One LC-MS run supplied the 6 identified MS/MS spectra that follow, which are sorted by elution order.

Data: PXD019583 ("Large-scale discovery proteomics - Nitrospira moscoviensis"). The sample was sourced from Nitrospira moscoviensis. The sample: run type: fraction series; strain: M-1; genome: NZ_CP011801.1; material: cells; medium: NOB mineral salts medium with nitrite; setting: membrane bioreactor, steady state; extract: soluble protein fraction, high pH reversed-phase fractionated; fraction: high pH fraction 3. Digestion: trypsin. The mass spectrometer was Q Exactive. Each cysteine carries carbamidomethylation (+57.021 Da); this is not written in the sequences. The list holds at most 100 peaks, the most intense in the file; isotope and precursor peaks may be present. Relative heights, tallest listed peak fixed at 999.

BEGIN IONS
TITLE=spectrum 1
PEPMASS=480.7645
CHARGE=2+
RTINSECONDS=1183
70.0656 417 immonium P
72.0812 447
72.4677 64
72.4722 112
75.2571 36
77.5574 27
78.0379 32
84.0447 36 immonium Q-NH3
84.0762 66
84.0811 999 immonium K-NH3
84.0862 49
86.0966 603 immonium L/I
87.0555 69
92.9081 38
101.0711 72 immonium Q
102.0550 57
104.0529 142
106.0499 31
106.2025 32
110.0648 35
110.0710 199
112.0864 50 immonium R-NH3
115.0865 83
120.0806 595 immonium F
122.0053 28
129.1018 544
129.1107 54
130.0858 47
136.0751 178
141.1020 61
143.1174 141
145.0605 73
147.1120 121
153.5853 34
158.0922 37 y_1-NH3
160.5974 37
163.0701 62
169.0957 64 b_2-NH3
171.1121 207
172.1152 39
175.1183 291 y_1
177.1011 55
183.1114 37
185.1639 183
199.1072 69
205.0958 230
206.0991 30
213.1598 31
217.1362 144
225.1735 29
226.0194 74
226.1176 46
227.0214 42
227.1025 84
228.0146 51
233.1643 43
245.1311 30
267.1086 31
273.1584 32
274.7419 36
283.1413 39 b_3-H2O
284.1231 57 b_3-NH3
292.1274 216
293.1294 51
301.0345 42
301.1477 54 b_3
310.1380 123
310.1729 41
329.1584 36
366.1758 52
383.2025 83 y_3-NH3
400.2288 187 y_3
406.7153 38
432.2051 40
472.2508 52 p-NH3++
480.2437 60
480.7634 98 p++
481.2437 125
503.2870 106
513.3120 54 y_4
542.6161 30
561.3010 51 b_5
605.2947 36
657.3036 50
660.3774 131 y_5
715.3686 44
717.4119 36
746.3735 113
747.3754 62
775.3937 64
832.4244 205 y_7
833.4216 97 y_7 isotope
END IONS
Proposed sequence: KGDFLPQR
Confidence: 0.99
Bond coverage: 5 of 7
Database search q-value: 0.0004
Observed mass: 959.514 Da

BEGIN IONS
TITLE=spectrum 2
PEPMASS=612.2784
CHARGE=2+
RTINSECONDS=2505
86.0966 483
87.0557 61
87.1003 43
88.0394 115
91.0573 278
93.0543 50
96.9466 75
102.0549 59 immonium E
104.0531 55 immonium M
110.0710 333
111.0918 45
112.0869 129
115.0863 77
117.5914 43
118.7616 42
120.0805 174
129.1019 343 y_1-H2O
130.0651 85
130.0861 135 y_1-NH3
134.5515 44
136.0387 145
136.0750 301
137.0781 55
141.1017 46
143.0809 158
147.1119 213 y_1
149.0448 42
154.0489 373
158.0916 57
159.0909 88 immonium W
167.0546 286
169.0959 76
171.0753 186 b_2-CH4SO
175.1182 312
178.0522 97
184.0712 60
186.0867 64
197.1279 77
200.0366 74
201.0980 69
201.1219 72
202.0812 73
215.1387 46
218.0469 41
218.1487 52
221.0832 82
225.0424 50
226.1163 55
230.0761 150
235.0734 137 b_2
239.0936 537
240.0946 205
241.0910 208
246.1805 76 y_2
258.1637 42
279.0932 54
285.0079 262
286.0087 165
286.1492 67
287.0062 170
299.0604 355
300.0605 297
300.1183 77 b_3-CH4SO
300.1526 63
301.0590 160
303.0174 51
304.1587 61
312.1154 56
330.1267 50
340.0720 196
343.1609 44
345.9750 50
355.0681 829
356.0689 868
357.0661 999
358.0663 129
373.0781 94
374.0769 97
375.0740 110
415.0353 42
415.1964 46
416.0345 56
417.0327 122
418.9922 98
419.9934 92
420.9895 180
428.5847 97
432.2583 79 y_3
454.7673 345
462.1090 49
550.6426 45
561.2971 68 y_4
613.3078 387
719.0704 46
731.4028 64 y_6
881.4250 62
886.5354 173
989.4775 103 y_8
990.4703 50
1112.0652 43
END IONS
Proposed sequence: SM[+15.9949]EEAVEWVK
Confidence: 0.90
Bond coverage: 6 of 9
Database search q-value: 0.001
Organism: Nitrospira moscoviensis
Observed mass: 1222.542 Da

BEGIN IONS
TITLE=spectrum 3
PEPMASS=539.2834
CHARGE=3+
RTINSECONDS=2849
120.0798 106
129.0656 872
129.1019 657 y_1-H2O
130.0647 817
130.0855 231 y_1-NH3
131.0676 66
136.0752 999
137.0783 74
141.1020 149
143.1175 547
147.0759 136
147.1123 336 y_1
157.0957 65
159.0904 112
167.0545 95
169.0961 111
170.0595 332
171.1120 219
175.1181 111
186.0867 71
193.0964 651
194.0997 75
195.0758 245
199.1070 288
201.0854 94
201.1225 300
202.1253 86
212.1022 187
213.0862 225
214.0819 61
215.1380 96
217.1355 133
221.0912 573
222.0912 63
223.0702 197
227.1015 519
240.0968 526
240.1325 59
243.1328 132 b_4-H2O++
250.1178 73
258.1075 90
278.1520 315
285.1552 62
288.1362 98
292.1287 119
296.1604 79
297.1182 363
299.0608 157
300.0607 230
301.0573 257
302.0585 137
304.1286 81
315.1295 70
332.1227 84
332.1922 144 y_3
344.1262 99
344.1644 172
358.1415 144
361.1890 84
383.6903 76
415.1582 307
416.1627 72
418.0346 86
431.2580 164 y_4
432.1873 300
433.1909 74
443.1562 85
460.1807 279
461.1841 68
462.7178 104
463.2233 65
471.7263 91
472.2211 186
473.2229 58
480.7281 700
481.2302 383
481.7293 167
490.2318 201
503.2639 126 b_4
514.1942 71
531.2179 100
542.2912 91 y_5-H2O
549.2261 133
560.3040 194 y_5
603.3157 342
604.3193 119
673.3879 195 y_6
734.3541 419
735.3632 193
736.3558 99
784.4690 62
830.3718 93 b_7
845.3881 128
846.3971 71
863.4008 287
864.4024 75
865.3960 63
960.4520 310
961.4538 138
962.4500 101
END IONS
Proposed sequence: M[+15.9949]NKLPDDIIEVGQK
Confidence: 0.90
Bond coverage: 7 of 13
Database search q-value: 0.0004
Organism: Nitrospira moscoviensis
Observed mass: 1614.828 Da

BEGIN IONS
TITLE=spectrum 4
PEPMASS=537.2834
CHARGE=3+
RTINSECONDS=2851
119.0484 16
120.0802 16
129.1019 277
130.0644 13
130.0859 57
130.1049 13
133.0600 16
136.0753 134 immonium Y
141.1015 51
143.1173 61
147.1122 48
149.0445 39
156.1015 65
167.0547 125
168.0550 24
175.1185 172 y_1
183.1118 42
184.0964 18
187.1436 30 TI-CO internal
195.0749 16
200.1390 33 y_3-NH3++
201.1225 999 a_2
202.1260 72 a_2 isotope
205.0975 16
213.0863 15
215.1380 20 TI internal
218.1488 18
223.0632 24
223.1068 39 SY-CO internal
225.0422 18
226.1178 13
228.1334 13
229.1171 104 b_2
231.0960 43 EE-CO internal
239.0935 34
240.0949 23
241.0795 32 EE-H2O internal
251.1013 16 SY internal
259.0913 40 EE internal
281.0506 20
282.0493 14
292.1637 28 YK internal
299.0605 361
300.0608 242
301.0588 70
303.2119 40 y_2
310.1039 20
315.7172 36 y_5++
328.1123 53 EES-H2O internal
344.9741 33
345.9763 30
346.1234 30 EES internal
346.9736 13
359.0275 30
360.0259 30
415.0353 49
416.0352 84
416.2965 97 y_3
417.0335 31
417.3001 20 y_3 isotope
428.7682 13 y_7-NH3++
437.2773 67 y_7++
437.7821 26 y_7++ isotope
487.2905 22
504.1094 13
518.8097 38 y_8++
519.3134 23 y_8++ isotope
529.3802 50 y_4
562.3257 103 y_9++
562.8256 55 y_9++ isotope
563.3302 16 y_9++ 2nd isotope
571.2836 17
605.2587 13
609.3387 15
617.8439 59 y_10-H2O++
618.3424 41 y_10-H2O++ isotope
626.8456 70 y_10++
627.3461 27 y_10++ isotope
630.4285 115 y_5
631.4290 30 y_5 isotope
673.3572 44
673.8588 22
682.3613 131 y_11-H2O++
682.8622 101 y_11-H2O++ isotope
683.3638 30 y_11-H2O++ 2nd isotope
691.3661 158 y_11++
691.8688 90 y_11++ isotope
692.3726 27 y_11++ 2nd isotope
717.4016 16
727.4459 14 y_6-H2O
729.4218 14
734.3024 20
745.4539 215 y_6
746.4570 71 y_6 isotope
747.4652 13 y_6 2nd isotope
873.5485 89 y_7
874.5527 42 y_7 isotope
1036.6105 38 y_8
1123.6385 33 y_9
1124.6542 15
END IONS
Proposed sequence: DIEESYKDTILKR
Confidence: 0.99
Bond coverage: 11 of 12
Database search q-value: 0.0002
Organism: Nitrospira moscoviensis
Observed mass: 1608.828 Da

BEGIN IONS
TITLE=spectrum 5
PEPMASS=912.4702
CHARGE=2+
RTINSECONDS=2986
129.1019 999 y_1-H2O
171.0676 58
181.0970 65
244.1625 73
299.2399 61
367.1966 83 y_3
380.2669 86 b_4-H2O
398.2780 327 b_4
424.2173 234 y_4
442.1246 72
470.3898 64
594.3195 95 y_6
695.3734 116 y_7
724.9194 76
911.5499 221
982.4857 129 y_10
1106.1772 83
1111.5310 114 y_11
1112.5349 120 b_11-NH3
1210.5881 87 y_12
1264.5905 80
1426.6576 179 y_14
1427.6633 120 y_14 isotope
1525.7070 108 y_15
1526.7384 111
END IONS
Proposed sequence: GLKVDTVEASETGIGGYK
Confidence: 0.90
Bond coverage: 9 of 17
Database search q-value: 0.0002
Organism: Nitrospira moscoviensis
Observed mass: 1822.926 Da

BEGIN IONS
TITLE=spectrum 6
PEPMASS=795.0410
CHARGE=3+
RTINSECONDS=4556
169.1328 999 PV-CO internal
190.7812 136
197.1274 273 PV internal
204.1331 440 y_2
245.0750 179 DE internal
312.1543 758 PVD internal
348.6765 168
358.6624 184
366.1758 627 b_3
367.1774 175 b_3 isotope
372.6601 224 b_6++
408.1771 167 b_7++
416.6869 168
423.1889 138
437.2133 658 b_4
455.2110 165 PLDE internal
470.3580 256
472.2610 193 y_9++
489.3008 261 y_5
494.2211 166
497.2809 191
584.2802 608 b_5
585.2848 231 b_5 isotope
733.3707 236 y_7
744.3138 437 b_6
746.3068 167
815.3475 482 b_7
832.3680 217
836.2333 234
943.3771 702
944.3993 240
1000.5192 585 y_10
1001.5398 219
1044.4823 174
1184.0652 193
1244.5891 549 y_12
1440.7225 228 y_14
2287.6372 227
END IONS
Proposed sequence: DLHAFCAQPVDEGPLDETALGK
Confidence: 0.99
Bond coverage: 12 of 21
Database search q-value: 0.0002
Organism: Nitrospira moscoviensis
Observed mass: 2382.101 Da